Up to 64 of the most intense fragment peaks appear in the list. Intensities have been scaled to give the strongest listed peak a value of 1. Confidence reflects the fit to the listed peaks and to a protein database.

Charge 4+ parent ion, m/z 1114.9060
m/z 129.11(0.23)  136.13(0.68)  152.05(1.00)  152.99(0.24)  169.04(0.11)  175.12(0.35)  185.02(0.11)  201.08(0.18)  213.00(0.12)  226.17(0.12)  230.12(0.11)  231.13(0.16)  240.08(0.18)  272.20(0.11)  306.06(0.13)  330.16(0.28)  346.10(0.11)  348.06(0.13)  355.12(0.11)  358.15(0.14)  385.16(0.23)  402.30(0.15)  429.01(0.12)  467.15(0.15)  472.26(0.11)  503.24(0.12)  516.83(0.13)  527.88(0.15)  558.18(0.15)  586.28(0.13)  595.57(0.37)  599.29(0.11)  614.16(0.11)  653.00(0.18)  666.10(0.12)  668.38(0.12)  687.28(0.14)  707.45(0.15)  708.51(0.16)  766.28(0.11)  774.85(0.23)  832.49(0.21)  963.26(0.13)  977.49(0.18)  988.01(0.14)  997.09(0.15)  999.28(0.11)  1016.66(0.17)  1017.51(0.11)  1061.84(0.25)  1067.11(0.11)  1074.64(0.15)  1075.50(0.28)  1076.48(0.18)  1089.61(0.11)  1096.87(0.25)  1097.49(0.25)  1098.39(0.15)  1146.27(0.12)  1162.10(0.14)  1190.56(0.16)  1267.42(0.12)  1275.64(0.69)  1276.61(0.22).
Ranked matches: no confident match
Measured neutral mass: 4455.595 Da

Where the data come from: Taxon: Mus musculus. Source instrument: Orbitrap Fusion Lumos. Fragment masses are of low resolution, good to about 0.5 m/z.